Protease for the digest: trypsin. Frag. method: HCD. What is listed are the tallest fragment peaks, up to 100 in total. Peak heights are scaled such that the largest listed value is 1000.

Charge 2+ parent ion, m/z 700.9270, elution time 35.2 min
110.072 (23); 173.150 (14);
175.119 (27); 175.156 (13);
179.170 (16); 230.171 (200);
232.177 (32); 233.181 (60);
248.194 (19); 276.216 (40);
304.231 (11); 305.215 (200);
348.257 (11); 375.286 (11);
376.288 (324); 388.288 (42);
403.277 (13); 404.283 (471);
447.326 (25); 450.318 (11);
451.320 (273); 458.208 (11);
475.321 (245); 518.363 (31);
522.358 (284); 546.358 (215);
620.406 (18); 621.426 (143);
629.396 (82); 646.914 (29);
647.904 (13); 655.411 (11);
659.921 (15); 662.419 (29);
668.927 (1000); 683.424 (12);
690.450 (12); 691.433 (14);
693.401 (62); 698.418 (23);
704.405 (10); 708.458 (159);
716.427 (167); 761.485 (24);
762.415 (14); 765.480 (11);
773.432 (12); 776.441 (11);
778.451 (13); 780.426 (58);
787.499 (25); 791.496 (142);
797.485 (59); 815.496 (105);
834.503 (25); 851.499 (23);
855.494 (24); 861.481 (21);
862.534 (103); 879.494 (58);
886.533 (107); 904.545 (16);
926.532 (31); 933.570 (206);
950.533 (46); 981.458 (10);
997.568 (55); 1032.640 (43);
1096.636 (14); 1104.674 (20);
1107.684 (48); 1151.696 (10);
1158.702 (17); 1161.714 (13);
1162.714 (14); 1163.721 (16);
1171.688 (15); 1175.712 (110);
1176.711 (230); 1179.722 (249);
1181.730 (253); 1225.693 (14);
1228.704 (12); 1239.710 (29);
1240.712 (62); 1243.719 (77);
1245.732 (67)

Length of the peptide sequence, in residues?
Number of residues: 8.

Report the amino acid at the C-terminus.
K, lysine.

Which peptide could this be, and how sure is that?
(tmtpro)-VAAM(ox)SVAK(tmtpro), 99%

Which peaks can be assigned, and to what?
305.215: intact tag; 376.288: a1; 404.283: b1; 447.326: a2; 451.320: y1; 475.321: b2; 518.363: a3; 522.358: y2; 546.358: b3; 621.426: y3; 629.396: b4-64; 668.927: precursor-64^2; 690.450: y4-18; 691.433: y4-17; 708.458: y4; 716.427: b5-64; 762.415: b5-18; 780.426: b5; 791.496: y5-64; 815.496: b6-64; 851.499: a6; 855.494: y5; 861.481: b6-18; 862.534: y6-64; 879.494: b6; 886.533: b7-64; 926.532: y6; 933.570: y7-64; 950.533: b7; 997.568: y7

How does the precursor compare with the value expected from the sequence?
Calculated m/z 700.9250 implies an error of +2.9 ppm.